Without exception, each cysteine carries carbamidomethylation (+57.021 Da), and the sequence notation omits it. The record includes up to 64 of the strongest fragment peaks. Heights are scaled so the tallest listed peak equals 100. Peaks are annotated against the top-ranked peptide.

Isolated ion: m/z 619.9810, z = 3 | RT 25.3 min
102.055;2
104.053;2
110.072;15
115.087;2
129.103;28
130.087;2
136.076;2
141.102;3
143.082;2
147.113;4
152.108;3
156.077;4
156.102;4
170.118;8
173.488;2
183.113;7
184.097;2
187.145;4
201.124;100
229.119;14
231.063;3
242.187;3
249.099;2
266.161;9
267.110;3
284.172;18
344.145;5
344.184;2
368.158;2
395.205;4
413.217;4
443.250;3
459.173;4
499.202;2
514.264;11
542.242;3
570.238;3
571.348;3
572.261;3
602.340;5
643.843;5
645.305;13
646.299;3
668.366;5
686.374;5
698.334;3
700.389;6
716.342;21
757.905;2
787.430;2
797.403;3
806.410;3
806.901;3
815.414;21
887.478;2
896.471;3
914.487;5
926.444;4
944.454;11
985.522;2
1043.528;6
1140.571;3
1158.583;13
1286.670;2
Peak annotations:
y1+ +K: 147.113
y2+ +H: 284.172
y3+ +E: 413.217
y4+ +T: 514.264
y5+ +M: 645.305
y6+ +A: 716.342
y7+ +V: 815.414
y8+ +E: 944.454
y9+ +K(+86.04): 1158.583
y10+ +K: 1286.670
y10++: 643.843
y11++ +L: 700.389
y12++ +D: 757.905
b2+ +DL: 229.119
b3+ +D: 344.145
b4+ +D: 459.173
b5+ +L: 572.261
b7+ +KK(+86.04): 914.487
b8+ +E: 1043.528
y1-H2O+: 129.103
y1-NH3+: 130.087
y2-H2O+: 266.161
y3-H2O+: 395.205
y6-H2O+: 698.334
y7-H2O+: 797.403
y8-H2O+: 926.444
y9-H2O+: 1140.571
y13-H2O++: 806.410
y13-NH3++: 806.901
b7-H2O+: 896.471
a2+: 201.124
int DD: 231.063
int LK: 242.187
int EH-H2O: 249.099
int EH: 267.110
int K(+86.04)E: 344.184
int TEH: 368.158
int K(+86.04)EV: 443.250
int MTEH: 499.202
int DLKK(+86.04): 571.348
immonium E: 102.055
immonium M: 104.053
immonium H: 110.072
Putative peptide: DLDDLKK(+86.04)EVAMTEHK
Confidence: 0.90
Elemental formula: C79H132N20O29S
Precursor mass error: +1.2 ppm
Protein: Sodium/potassium-transporting ATPase subunit alpha-3 (Atp1a3, Q6PIC6)
Species: Mus musculus
Residues the ladder does not order: D1-L2

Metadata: This sample is of Mus musculus origin. Digestion protease: trypsin. Setup: Q Exactive Plus, HCD.